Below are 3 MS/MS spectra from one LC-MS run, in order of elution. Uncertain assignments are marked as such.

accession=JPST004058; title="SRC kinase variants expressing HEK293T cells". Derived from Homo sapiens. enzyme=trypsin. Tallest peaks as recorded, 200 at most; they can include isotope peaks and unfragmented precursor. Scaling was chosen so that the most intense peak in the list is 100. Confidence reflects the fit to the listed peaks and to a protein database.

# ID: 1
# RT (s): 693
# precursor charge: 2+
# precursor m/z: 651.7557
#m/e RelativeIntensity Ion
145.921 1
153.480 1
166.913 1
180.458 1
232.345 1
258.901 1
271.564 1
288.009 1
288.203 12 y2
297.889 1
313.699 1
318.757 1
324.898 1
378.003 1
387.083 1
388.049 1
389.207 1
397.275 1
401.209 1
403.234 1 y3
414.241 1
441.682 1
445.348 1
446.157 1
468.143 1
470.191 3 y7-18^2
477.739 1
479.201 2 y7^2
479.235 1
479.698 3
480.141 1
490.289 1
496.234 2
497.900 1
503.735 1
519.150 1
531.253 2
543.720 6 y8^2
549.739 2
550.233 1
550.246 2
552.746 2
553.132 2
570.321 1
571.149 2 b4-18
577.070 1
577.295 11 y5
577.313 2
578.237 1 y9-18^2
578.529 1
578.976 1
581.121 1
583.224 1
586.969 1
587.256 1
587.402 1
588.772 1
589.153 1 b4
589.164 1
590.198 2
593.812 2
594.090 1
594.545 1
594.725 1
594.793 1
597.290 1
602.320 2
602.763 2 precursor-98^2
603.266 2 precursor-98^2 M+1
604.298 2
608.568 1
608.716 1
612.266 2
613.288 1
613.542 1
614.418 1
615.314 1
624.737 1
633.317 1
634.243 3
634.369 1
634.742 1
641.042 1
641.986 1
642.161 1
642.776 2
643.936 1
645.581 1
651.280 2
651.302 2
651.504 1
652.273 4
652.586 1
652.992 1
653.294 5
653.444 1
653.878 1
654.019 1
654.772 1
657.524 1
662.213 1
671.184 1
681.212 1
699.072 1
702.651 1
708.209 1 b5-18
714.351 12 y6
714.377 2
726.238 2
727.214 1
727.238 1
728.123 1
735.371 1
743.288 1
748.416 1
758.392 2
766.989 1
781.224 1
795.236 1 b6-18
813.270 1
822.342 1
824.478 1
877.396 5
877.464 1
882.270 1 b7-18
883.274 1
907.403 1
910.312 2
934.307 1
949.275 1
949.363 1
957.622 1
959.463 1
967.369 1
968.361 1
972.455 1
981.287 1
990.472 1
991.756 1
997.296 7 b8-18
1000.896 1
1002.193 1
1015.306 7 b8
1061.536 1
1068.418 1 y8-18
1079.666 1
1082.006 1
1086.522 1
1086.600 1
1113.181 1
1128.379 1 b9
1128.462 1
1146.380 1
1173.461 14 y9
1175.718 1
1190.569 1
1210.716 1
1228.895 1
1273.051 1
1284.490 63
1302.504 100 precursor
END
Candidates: {"ESEY[+79.9663]HSSDLR": "99%"}
Order not fixed by the main ion series: none

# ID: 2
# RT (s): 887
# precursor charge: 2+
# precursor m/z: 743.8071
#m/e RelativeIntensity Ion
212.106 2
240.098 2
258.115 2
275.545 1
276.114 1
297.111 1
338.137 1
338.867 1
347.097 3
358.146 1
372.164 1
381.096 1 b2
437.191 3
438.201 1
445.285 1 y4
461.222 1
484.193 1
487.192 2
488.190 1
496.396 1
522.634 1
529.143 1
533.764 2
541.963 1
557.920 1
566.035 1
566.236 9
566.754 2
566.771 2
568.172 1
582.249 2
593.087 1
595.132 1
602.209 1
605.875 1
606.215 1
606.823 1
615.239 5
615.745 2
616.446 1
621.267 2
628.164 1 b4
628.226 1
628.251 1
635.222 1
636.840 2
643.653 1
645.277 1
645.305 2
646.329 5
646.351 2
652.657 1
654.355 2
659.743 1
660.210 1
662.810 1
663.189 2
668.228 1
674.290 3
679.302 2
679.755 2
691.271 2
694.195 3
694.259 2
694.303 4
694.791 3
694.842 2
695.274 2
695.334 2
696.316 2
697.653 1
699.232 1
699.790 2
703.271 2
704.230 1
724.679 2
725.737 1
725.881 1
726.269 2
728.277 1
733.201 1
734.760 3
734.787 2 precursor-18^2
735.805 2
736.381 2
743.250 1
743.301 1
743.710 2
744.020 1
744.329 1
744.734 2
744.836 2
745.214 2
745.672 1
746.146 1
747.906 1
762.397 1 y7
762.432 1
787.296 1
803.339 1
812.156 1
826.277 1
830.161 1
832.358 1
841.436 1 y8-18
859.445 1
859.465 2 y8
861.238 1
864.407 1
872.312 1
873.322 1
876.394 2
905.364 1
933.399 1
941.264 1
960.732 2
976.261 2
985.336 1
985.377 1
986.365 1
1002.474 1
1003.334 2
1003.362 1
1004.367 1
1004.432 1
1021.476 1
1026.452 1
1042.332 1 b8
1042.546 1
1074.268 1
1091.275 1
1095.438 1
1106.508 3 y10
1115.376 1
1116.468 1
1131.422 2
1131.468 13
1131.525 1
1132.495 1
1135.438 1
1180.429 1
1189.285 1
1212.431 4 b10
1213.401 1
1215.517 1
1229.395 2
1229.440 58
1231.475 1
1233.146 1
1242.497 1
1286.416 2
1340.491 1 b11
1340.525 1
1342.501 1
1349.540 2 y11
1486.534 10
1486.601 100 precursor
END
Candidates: {"HY[+79.9663]SC[+57.0215]PTSEGIQK": "75%", "HYS[+79.9663]C[+57.0215]PTSEGIQK": "10%"}
Too few site-determining ions to place the modification firmly.

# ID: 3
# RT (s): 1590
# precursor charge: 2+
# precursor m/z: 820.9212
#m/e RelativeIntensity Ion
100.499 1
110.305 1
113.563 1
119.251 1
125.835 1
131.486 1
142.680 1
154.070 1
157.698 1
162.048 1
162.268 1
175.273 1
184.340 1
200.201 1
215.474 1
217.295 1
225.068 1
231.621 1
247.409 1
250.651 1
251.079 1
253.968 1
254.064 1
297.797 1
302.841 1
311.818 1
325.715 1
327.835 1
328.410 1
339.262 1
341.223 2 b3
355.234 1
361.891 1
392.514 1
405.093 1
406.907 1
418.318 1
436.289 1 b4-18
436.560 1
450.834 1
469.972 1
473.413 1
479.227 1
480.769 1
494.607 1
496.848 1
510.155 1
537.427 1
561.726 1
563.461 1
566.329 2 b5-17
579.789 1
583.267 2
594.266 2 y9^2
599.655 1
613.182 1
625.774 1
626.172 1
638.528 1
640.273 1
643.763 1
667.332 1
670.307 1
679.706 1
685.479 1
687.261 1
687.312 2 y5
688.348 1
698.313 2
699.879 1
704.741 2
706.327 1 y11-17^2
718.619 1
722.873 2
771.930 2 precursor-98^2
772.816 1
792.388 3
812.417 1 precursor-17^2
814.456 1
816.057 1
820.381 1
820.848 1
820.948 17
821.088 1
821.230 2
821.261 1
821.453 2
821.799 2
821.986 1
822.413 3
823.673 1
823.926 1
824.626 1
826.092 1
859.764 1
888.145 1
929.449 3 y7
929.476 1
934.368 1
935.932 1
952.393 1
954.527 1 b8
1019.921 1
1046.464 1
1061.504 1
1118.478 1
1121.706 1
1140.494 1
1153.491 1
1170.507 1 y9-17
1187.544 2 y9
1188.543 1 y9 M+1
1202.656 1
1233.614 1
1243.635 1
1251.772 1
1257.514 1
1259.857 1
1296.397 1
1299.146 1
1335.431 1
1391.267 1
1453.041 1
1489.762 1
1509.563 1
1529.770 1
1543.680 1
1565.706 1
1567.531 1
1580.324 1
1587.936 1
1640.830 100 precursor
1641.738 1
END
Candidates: {"IVQIEENKPY[+79.9663]SLK": "60%", "IVQIEENKPYS[+79.9663]LK": "30%"}
Too few site-determining ions to place the modification firmly.